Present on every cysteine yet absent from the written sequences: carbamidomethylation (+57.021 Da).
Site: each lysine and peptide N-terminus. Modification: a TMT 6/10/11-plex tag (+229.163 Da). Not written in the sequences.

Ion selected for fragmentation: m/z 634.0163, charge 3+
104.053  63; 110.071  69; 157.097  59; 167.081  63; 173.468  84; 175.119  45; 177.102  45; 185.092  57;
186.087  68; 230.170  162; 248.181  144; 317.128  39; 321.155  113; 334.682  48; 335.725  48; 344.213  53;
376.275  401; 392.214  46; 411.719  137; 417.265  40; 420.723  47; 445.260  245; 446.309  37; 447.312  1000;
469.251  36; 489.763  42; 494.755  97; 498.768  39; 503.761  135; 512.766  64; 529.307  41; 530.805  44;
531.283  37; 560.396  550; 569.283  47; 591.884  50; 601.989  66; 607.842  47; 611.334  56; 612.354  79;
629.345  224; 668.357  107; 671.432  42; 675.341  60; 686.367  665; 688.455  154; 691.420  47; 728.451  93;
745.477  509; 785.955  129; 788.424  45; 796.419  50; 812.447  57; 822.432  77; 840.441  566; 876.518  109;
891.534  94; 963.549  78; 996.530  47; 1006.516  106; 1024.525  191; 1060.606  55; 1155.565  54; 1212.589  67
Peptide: NTPSGPGPSMGQLAK
Posterior probability: 99%
Calculated monoisotopic mass: 1899.0290 Da
Mass error: -1.0 ppm
Bonds covered: 12 of 14
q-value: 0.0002
Neutral mass: 1899.027 Da
Ion assignments:
immonium M 104.053
internal PS-CO 157.097
internal PS-H2O 167.081
internal PS 185.092
internal GQ 186.087
cleaved tag 230.170
internal MGQ 317.128
b1 344.213
y1 376.275
a2 417.265
b2 445.260
y2 447.312
y8++ 530.805
y3 560.396
y10++ 607.842
b4-H2O 611.334
b4 629.345
b5-H2O 668.357
y4-NH3 671.432
b5 686.367
y4 688.455
y5-NH3 728.451
y5 745.477
a7 812.447
b7-H2O 822.432
b7 840.441
y6 876.518
y7 963.549
a9 996.530
b9-H2O 1006.516
b9 1024.525
y8 1060.606
b10 1155.565
b11 1212.589

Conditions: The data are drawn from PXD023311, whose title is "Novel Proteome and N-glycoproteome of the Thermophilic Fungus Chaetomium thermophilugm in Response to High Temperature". The material is from Thermochaetoides thermophila. Sample conditions: strain: CGMCC 3.17990; material: mycelium; medium: CCM medium; time: 3 days growth; temperature: 30, 50 and 55 °C mixed in one TMT set; fraction: 15. The peptides come from proteins digested with trypsin. Instrument and fragmentation method: Q Exactive Plus, HCD.